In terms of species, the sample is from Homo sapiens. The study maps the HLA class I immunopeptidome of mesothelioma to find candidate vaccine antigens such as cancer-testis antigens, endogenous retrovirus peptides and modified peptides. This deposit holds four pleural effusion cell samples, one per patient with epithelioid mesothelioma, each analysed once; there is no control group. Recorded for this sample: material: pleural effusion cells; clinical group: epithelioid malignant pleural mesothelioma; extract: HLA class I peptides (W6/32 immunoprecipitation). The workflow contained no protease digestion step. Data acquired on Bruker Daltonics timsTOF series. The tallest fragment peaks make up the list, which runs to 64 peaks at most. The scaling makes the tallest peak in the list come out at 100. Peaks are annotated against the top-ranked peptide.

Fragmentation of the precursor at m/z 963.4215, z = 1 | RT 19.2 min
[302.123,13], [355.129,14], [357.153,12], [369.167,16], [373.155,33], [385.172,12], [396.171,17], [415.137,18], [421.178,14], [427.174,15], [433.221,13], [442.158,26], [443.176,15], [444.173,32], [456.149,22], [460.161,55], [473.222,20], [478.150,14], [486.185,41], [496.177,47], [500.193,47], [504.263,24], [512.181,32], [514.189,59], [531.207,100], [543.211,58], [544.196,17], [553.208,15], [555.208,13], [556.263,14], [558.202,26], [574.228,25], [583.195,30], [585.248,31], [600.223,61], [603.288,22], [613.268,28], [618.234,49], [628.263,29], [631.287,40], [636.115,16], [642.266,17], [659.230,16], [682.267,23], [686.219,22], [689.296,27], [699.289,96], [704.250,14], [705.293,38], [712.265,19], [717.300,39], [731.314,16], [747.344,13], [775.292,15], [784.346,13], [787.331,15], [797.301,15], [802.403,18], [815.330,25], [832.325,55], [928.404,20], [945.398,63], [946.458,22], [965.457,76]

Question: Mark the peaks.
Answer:
- 433.221: y4
- 504.263: y5
- 747.344: y7
- 460.161: b4
- 531.207: b5
- 618.234: b6
- 717.300: b7
- 832.325: b8
- 442.158: b4-H2O
- 600.223: b6-H2O
- 699.289: b7-H2O
- 689.296: a7
- 945.398: prec-H2O
- 444.173: EDQA internal

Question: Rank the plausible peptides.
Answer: SEDQASVDL (prob. 0.99)

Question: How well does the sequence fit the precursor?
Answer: The theoretical m/z is 963.4265, which gives an error of -5.2 ppm.

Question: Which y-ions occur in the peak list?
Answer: y4, y5 and y7.

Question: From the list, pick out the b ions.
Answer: b4, b5, b6, b7 and b8.